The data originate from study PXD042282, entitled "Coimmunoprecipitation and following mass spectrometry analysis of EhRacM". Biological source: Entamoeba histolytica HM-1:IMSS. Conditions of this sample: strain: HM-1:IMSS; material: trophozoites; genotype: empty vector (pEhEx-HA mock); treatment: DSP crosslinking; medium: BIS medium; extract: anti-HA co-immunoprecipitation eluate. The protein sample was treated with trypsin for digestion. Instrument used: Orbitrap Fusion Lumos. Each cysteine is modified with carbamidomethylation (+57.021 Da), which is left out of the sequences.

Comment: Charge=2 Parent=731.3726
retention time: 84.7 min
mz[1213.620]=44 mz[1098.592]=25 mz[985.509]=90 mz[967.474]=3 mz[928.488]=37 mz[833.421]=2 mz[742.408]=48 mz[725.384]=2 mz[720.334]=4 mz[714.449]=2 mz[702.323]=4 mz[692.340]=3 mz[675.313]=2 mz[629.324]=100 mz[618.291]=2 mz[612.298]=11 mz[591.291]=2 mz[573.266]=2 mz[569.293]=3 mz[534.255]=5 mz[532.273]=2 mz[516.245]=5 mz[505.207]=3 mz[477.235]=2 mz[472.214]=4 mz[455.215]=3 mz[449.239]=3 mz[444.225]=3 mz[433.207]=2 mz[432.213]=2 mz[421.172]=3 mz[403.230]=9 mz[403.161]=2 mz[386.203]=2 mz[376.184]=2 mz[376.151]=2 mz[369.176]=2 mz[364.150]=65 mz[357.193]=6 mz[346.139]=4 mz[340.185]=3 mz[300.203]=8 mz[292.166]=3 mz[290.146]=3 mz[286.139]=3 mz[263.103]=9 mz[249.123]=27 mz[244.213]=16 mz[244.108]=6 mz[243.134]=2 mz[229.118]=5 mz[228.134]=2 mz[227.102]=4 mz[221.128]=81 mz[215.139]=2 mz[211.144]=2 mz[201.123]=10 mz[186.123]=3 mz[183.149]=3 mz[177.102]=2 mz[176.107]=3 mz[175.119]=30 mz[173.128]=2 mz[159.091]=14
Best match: TFDLGWIPELDR
Confidence: 99%
Modified residues: none | Formula: C68H100N16O20 | Precursor mass error: +0.5 ppm | Bond coverage: 10 of 11 | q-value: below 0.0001 | Source protein: I/LWEQ domain protein (EHI_003930, C4M9B6) | Location: 76-87 | Taxon: Entamoeba histolytica | Precursor neutral mass: 1460.731 Da | Order not fixed by the main ion series: T1-F2
Interpreted peaks:
159.091 imm. W
175.119 y1
183.149 int(IP-CO)
201.123 int(DL-CO)
211.144 int(IP)
215.139 int(EL-CO)
221.128 a2
227.102 int(PE)
229.118 int(DL)
243.134 int(EL)
244.108 int(GW)
249.123 b2
263.103 int(FD)
286.139 int(DLG)
290.146 y2
340.185 int(IPE)
346.139 b3-H2O
357.193 int(LGW)
364.150 b3
376.184 int(FDL)
386.203 y3-NH3
403.230 y3
433.207 int(FDLG)
449.239 a4
455.215 int(PELD)
477.235 b4
516.245 b5-H2O
532.273 y4
534.255 b5
612.298 y5-NH3
629.324 y5
692.340 a6
702.323 b6-H2O
720.334 b6
725.384 y6-NH3
742.408 y6
833.421 b7
928.488 y7
985.509 y8
1098.592 y9
1213.620 y10